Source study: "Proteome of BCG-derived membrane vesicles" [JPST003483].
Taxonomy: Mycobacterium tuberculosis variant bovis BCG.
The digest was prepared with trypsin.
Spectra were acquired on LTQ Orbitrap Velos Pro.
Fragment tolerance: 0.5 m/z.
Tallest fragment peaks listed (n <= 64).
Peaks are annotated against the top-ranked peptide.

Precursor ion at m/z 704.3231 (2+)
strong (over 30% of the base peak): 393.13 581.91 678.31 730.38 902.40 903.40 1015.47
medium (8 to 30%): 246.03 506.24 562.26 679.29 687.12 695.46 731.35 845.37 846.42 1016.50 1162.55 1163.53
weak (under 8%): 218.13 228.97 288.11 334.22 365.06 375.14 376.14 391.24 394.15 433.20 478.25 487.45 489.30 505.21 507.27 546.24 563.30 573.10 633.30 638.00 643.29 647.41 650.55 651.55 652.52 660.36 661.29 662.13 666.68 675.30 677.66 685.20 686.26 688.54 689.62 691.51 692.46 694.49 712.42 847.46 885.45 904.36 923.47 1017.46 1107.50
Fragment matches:
218.13: a2
228.97: b2-NH3
246.03: b2
375.14: b3-H2O
391.24: y3
393.13: b3
394.15: b3 isotope
478.25: a4
489.30: b4-NH3
505.21: y4
506.24: b4
507.27: b4 isotope
546.24: b5-NH3
562.26: y5
563.30: b5
581.91: y11(2+)
633.30: y6
647.41: y12(2+)
660.36: b6-H2O
661.29: b6-NH3
662.13: b6-NH3 isotope
678.31: b6
679.29: b6 isotope
695.46: parent-H2O(2+)
712.42: y7-H2O
730.38: y7
731.35: y7 isotope
845.37: y8
846.42: b8
847.46: b8 isotope
902.40: y9
1015.47: y10
1016.50: y10 isotope
1017.46: b10
1162.55: y11
1163.53: y11 isotope
Sequence: NMFLGDPAGNTDR
Confidence: very strong
Lower-ranked matches: -
Chemical formula: C58H90N18O21S
Bond coverage: 10 of 12
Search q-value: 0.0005
Protein: Dye-decolorizing peroxidase (dyp, I6Y4U9)
Location: 273-285
Protein's organism: Mycobacterium tuberculosis
Order not shown by the fragments: T11-R13